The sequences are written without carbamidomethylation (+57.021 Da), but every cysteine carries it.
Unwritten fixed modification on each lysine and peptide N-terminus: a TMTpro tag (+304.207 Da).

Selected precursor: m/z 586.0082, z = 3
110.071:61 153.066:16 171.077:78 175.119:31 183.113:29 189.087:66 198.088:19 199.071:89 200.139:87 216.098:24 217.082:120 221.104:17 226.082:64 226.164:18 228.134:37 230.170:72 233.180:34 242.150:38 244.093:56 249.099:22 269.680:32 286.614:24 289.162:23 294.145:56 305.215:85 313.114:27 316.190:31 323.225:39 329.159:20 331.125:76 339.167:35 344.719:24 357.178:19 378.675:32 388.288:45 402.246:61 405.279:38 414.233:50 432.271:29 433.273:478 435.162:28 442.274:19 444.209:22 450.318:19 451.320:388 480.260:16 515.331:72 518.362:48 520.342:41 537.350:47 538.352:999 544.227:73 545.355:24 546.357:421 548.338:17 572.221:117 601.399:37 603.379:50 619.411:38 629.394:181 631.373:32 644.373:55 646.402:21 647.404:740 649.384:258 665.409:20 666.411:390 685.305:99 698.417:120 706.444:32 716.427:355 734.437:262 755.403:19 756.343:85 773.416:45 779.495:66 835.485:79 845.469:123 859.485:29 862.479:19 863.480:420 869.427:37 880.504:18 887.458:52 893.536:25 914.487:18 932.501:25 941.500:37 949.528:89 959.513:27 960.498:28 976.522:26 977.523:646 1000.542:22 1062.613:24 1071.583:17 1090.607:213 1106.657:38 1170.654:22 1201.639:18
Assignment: QLTSENLQSK [99%]
Molecular formula: C63[13C]14H132N16[15N]4O25
Calculated monoisotopic mass: 1755.0024 Da
Share of listed intensity explained: 78%
Source protein: Electron transfer flavoprotein-ubiquinone oxidoreductase, mitochondrial (Etfdh, Q6UPE1)
Protein positions: 416-425
Taxon: Rattus norvegicus
Residues whose order the peaks leave open: none
Marked peaks: {"171.077": "TS-18 internal", "189.087": "TS internal", "198.088": "QS-18 internal", "199.071": "SE-18 internal", "200.139": "NL-28 internal", "216.098": "QS internal", "217.082": "SE internal", "226.082": "EN-18 internal", "226.164": "y1^2+", "228.134": "NL internal", "242.150": "LQ internal", "244.093": "EN internal", "269.680": "y2^2+", "305.215": "intact tag", "313.114": "SEN-18 internal", "331.125": "SEN internal", "339.167": "ENL-18 internal", "357.178": "ENL internal", "405.279": "a1", "433.273": "b1", "444.209": "SENL internal", "451.320": "y1", "518.362": "a2", "520.342": "y2-18", "538.352": "y2", "546.357": "b2", "619.411": "a3", "629.394": "b3-18", "647.404": "b3", "649.384": "y3-17", "666.411": "y3", "706.444": "a4", "716.427": "b4-18", "734.437": "b4", "779.495": "y4", "835.485": "a5", "845.469": "b5-18", "863.480": "b5", "893.536": "y5", "949.528": "a6", "959.513": "b6-18", "960.498": "b6-17", "977.523": "b6", "1062.613": "a7", "1090.607": "b7", "1201.639": "b8-17"}

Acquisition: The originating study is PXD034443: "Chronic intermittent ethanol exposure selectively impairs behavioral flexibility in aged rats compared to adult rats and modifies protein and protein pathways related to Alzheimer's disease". Sample source (organism): Rattus norvegicus. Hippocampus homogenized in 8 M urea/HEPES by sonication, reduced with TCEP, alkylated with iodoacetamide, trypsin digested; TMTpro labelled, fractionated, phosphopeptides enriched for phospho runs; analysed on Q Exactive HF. Recorded for this sample: material: hippocampus; time: young adult (8 weeks old at start); tmt mix: ethanol gavage and water gavage rats; fraction: 3. Cleavage enzyme: trypsin. Instrument for these spectra: Q Exactive HF.